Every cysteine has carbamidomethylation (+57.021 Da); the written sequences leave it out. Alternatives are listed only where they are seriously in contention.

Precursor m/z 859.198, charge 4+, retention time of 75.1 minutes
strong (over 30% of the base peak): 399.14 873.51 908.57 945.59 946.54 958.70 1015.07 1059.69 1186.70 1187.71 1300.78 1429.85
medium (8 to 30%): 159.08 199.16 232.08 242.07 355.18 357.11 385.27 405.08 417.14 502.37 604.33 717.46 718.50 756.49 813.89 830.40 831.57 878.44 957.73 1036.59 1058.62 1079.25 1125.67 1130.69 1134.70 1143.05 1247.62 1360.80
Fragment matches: a_2 = 199.16, b_3 = 355.18, y_3 = 385.27, y_13 2+ or y_19-H2O 3+ = 756.49, y_14 2+ = 813.89, b_7 = 873.51, y_15 2+ = 878.44, y_8 = 908.57, y_16 2+ = 958.70, y_17 2+ = 1015.07, b_8 = 1036.59, y_18 2+ = 1079.25, y_19 2+ = 1143.05, b_19-H2O 2+ = 1186.70, b_22-H2O 2+ = 1360.80
Candidate sequences:
1. ILQMEEEYIQQLCEDIIQLK[Label:13C(6)15N(2)]PDVVITEK[Label:13C(6)15N(2)]: strong
Formula: C139[13C]12H249N31[15N]4O50S2
Theoretical neutral mass: 3432.7743 Da
Cleavages seen: 11 of 27
Source protein: T-complex protein 1 subunit gamma (CCT3, P49368)
Protein positions: 267-294
Protein's organism: Homo sapiens
Precursor neutral mass: 3432.763 Da

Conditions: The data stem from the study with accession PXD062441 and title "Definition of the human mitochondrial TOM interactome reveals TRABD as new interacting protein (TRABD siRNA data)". Sample: Homo sapiens. Conditions of this sample: strain: HEK293 Flp-In T-REx; material: whole cell lysate; medium: SILAC DMEM high glucose with 10% dialyzed FBS; time: 72 h after siRNA transfection; silac mix: TRABD siRNA versus non-targeting siRNA. Enzyme used for proteolysis: trypsin. Mass spectrometer Orbitrap Ascend, fragmentation HCD. MS2 resolution: low (0.5 m/z tolerance).